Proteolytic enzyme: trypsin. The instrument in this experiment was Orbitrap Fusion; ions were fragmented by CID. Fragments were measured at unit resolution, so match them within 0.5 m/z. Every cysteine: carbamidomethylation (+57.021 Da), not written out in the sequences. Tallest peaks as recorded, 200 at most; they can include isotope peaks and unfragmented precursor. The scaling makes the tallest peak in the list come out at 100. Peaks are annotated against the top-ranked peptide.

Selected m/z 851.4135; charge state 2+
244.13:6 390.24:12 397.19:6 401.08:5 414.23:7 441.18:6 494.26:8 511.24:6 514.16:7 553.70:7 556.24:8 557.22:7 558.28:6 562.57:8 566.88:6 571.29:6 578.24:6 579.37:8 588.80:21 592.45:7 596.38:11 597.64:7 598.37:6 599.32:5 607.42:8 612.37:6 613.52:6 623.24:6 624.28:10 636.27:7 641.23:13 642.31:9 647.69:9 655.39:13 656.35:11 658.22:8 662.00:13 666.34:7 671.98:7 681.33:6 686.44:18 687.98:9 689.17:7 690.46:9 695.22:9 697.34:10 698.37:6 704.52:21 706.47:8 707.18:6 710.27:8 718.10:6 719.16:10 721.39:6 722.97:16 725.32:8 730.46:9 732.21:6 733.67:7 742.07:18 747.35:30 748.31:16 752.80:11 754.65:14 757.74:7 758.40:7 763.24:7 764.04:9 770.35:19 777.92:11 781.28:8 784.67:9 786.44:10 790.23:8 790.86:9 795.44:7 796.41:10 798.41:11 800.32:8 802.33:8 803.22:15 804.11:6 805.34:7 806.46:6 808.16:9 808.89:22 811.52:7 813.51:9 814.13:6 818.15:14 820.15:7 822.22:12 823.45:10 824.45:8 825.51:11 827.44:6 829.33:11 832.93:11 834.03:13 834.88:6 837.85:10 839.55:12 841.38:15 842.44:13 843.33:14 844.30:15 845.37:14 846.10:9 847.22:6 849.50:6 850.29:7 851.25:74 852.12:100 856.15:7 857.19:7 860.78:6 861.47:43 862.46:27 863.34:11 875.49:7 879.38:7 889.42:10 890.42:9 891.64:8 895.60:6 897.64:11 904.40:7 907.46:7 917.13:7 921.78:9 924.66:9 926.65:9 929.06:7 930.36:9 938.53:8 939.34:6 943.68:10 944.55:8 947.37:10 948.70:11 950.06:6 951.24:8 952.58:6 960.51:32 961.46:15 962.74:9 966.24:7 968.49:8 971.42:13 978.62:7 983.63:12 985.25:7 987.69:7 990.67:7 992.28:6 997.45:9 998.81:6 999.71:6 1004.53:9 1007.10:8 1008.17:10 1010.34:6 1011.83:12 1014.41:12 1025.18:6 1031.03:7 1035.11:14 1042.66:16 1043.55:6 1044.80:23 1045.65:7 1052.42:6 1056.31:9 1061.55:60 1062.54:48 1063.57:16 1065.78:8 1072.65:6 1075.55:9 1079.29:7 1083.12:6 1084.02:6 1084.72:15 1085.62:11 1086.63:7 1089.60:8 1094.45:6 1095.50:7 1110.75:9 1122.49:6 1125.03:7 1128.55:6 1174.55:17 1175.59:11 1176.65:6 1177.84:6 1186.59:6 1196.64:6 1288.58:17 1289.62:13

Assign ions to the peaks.
390.24 = y3; 397.19 = b4-NH3; 414.23 = b4; 511.24 = b5-NH3; 623.24 = b6-H2O; 624.28 = b6-NH3; 641.23 = b6; 690.46 = y6; 725.32 = b7-NH3; 747.35 = y7; 748.31 = y7 isotope; 841.38 = b8; 861.47 = y8; 862.46 = y8 isotope; 960.51 = y9; 961.46 = y9 isotope; 1061.55 = y10; 1062.54 = y10 isotope; 1174.55 = y11; 1175.59 = y11 isotope; 1288.58 = y12; 1289.62 = y12 isotope

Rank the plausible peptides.
GLNENLTVNGGGWNEK (confident, 99%)

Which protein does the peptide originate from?
Protein LYRIC (MTDH, Q86UE4), residues 274 to 289.

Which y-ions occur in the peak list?
y3, y6, y7, y8, y9, y10, y11 and y12.